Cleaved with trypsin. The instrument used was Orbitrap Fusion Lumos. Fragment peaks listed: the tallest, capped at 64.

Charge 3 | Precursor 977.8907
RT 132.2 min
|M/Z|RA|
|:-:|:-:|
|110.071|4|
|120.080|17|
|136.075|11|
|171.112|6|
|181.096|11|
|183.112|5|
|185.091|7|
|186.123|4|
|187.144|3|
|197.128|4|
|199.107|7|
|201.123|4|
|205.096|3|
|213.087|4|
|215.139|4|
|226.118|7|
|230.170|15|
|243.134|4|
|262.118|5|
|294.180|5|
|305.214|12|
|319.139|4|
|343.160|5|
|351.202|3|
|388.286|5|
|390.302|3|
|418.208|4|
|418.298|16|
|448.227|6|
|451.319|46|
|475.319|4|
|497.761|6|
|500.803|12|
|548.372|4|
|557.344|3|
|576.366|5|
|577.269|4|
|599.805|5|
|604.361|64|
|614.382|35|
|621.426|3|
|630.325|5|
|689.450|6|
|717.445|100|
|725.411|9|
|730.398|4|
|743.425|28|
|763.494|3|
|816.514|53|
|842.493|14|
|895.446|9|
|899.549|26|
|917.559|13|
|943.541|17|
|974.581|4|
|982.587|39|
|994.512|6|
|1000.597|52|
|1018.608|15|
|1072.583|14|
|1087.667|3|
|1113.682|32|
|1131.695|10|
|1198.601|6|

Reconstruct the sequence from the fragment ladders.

For precursor m/z 977.8907 and charge 3+: neutral mass 2930.650 Da.

y ladder, read from the C-terminal end, beginning with water plus a proton (19.018):
y1 451.319: +432.301 = K(+304.21)
y2 614.382: +163.063 = Y
y3 743.425: +129.043 = E
y4 842.493: +99.068 = V
y5 943.541: +101.048 = T
y6 1072.583: +129.042 = E
Delta (MH+ - last y): 1859.07 = an unread stretch

With a proton (1.007) as the starting point, the b ladder from the N-terminus reads:
b1 418.298: +417.291 = L/I with the terminal +304.21
b2 475.319: +57.021 = G
b3 604.361: +129.042 = E
b4 717.445: +113.084 = L/I
b5 816.514: +99.069 = V
b6 917.559: +101.045 = T
b7 1018.608: +101.049 = T
b8 1131.695: +113.087 = L/I

Given the precursor mass, the b ion at 1131.695 and the y ion at 1072.583 break bonds that are 728.39 apart: an unread stretch

Combined: [TMTpro]-LGELVTTL[728.39]ETVEYK[TMTpro]. These steps give only the mass of each gap. Any L could be I.

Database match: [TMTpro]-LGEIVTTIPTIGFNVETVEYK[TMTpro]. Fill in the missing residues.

- PTIGFNV: calculated 728.386, observed 728.39
Its calculated mass is 2930.650 Da, and the precursor gives 2930.650.

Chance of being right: 0.99
Explained peaks:
120.080 → imm. F
136.075 → imm. Y
171.112 → int(IG)
181.096 → int(PT-H2O)
183.112 → int(VT-H2O)
187.144 → int(TI-CO)
197.128 → int(TI-H2O)
199.107 → int(PT)
201.123 → int(VT)
205.096 → int(GF)
215.139 → int(TI)
243.134 → int(EI)
262.118 → int(FN)
305.214 → intact tag
319.139 → int(GFN)
343.160 → int(NVE)
390.302 → a1+
418.208 → int(GFNV)
418.298 → b1+
451.319 → y1+
475.319 → b2+
576.366 → a3+
604.361 → b3+
614.382 → y2+
630.325 → int(PTIGFN)
689.450 → a4+
717.445 → b4+
725.411 → y3-H2O+
743.425 → y3+
816.514 → b5+
842.493 → y4+
899.549 → b6-H2O+
917.559 → b6+
943.541 → y5+
1000.597 → b7-H2O+
1018.608 → b7+
1072.583 → y6+
1113.682 → b8-H2O+
1131.695 → b8+
Probably co-isolated: [TMTpro]-DAFQEVFGLAVVVGEAGQSNIAPQPVGYAAGLK[TMTpro], charge 4, m/z 978.54; its peaks: y3+ 621.426, y5+ 763.494, b5+ 895.446, b6+ 994.512, b8+ 1198.601